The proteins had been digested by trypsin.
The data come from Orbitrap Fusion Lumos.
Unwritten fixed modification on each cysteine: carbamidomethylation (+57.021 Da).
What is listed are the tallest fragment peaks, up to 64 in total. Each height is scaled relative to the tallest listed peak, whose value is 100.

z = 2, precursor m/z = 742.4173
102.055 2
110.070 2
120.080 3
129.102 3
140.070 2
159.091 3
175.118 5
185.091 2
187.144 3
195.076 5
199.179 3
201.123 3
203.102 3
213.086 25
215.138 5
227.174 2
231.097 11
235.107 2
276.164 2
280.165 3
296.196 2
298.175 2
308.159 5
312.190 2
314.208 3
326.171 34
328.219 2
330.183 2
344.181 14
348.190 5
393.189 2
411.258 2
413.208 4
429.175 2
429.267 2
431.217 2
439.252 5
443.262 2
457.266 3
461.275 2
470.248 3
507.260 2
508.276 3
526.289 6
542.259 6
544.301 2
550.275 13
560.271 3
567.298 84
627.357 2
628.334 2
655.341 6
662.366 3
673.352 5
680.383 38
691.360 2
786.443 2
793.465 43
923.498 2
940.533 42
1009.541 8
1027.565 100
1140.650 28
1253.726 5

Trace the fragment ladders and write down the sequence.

Precursor neutral mass is 1482.820 Da (m/z 742.4173, charge state 2+).

The y series is read from the C-terminus and starts from water plus a proton (19.018):
y1 175.118: +156.100 = R
y2 276.164: +101.046 = T
y4 470.248: +194.084 = perhaps G + H (order unknown)
y5 567.298: +97.050 = P
y6 680.383: +113.085 = L/I
y7 793.465: +113.082 = L/I
y8 940.533: +147.068 = F
y9 1027.565: +87.032 = S
y10 1140.650: +113.085 = L/I
y11 1253.726: +113.076 = L/I
Mass difference, last y ion to MH+: 230.10 = perhaps E + T, or M + V (order unknown)

Start at 1.007 (a proton) and follow the b series from the N-terminus:
b2 231.097: +230.090 = perhaps E + T, or M + V (order unknown)
b3 344.181: +113.084 = L/I
b4 457.266: +113.085 = L/I
b5 544.301: +87.035 = S
b6 691.360: +147.059 = F

From these steps alone: [230.090]LLSFLLP[194.084]TR. I and L are not distinguished.

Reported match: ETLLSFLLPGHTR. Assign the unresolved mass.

ET accounts for the 230.090 gap (calc. 230.090).
GH accounts for the 194.084 gap (calc. 194.080).
Its calculated mass is 1482.819 Da, and the precursor gives 1482.820.

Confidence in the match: 0.99
Annotated peaks:
mz,ion
1027.565,y9
567.298,y5
793.465,y7
940.533,y8
680.383,y6
326.171,b3-H2O
1140.650,y10
213.086,b2-H2O
344.181,b3
550.275,y5-NH3
231.097,b2
526.289,b5-H2O
439.252,b4-H2O
673.352,b6-H2O
348.190,int LSF
215.138,int TL
175.118,y1
1253.726,y11
199.179,int LL-CO
457.266,b4
203.102,a2
201.123,int LS
470.248,y4
662.366,y6-H2O
120.080,immonium F
314.208,int LLS
187.144,int TL-CO
461.275,int LLSF
429.267,a4
227.174,int LL
235.107,int SF
691.360,b6
110.070,immonium H
296.196,int LLS-H2O
544.301,b5
276.164,y2
102.055,a1
786.443,b7-H2O
923.498,y8-NH3
328.219,int TLL
393.189,int PGHT